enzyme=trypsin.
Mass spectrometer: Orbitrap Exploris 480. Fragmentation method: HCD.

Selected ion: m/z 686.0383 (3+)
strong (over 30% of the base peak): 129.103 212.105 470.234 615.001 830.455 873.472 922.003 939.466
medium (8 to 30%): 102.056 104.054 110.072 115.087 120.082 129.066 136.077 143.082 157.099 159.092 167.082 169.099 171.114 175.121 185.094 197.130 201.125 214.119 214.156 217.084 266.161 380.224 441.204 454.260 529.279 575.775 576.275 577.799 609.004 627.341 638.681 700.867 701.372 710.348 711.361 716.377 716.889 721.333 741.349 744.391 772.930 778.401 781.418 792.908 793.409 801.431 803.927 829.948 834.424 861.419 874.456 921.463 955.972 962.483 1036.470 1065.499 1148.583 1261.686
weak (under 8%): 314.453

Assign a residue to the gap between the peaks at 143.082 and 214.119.
Subtraction gives 71.037, which matches the residue mass of alanine (A) (71.037).

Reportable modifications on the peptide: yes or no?
No, none.

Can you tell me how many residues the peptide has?
21 residues in total.

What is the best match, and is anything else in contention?
1. AAAPSGGLGLLGEKLQEAMSR	very high

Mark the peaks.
[(102.06, "Imm-E"), (104.05, "Imm-M"), (115.09, "a2"), (143.08, "b2"), (175.12, "y1"), (214.12, "b3"), (615.00, "y18³⁺"), (638.68, "y19³⁺"), (716.38, "y13²⁺"), (721.33, "y6"), (772.93, "y14²⁺"), (801.43, "y15²⁺"), (829.95, "y16²⁺"), (830.46, "y16²⁺ iso1"), (834.42, "y7"), (873.47, "y17²⁺"), (922.00, "y18²⁺"), (1148.58, "y10"), (1261.69, "y11")]